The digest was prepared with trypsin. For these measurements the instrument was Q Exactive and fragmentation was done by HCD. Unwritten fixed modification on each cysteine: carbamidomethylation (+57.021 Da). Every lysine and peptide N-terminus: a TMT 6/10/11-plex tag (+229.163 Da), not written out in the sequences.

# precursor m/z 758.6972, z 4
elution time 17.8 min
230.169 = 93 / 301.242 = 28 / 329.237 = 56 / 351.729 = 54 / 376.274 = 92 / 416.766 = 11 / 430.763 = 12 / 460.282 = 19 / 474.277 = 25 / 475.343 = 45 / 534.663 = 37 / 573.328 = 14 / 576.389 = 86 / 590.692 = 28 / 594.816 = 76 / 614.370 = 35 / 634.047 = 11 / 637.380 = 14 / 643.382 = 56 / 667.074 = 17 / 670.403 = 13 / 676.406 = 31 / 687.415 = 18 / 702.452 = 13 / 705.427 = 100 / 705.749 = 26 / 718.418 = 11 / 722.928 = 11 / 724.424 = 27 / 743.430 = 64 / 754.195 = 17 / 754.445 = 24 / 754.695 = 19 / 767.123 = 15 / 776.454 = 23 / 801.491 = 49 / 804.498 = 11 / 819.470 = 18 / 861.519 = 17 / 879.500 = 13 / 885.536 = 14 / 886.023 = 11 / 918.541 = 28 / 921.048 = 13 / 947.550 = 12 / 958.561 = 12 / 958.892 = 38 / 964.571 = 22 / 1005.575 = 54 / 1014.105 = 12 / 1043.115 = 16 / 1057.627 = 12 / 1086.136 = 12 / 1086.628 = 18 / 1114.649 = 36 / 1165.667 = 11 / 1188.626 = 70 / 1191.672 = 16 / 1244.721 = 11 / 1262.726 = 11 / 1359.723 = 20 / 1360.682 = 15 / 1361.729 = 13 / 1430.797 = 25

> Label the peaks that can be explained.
{"tag ion": 230.169, "b2^2+": 351.729, "y1": 376.274, "b4^2+": 430.763, "b5^2+": 474.277, "y2": 475.343, "b9^3+": 534.663, "b7^2+": 573.328, "y3": 576.389, "b11^3+": 590.692, "b12^3+": 614.370, "b13^3+": 643.382, "b14^3+": 676.406, "y4-H2O": 687.415, "b2": 702.452, "y4": 705.427, "b16^3+": 724.424, "b17^3+": 743.430, "p-H2O^4+": 754.195, "p-NH3^4+": 754.445, "p-NH3^4+ 13C": 754.695, "b18^3+": 776.454, "b9^2+": 801.491, "y5": 804.498, "b19^3+": 819.470, "y6": 861.519, "b11^2+": 885.536, "y14-NH3^2+": 886.023, "y7": 918.541, "b12^2+": 921.048, "b5": 947.550, "b13^2+": 964.571, "y8": 1005.575, "b14^2+": 1014.105, "y17^2+": 1043.115, "b15^2+": 1057.627, "b16^2+": 1086.136, "y18^2+": 1086.628, "b17^2+": 1114.649, "y20^2+": 1165.667, "y10": 1191.672, "b8": 1244.721, "y13": 1430.797}

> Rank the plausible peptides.
KDGTSPTVKPAASVSGGVETVK
Match confidence: secure, 99%

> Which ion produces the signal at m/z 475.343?
The peak at m/z 475.343 comes from y2, that is, the last 2 residues (VK), charge 1+.